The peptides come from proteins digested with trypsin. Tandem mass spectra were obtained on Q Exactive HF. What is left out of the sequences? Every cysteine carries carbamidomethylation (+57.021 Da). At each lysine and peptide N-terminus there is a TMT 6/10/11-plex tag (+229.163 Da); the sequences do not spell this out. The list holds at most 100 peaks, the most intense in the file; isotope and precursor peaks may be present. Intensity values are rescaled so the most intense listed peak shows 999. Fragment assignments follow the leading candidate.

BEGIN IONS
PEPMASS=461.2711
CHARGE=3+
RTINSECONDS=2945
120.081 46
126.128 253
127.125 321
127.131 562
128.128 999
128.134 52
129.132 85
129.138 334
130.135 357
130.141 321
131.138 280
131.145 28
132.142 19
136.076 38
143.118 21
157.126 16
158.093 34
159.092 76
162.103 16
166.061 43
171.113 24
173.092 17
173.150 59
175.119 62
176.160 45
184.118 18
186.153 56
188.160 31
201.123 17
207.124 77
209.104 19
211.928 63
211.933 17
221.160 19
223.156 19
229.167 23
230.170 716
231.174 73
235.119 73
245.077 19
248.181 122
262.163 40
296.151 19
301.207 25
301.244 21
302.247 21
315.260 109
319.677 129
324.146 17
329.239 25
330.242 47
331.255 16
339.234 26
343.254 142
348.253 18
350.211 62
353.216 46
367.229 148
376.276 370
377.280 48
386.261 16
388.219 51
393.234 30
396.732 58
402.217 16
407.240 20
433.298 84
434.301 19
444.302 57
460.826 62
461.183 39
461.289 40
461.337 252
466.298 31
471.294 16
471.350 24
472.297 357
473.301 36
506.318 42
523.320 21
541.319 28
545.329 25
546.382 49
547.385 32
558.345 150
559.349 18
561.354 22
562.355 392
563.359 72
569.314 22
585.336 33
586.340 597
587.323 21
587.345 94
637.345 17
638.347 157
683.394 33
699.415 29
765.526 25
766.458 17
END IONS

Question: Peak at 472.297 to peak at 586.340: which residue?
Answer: The interval measures 114.043 and matches asparagine (N), residue mass 114.043.

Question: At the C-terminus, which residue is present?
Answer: Lysine (K).

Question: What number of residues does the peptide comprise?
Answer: 7 amino acid residues.

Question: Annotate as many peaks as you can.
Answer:
376.276 y1
562.355 y2
699.415 y3
350.211 y3^2
343.254 b1
472.297 b2
586.340 b3
683.394 b4
545.329 y2-NH3
569.314 b3-NH3
402.217 b5-NH3^2
315.260 a1
444.302 a2
558.345 a3
207.124 internal-PH-CO
235.119 internal-PH
296.151 internal-HW-CO
324.146 internal-HW
159.092 immonium W
230.170 cleaved tag
126.128 tag reporter
127.125 tag reporter
127.131 tag reporter
128.128 tag reporter
128.134 tag reporter
129.132 tag reporter
129.138 tag reporter
130.135 tag reporter
130.141 tag reporter
131.138 tag reporter
131.145 tag reporter
132.142 tag reporter M+1
231.174 cleaved tag M+1
377.280 y1 M+1
473.301 b2 M+1
559.349 a3 M+1
563.359 y2 M+1
587.345 b3 M+1

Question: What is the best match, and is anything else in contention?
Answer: IENPHWK, 99%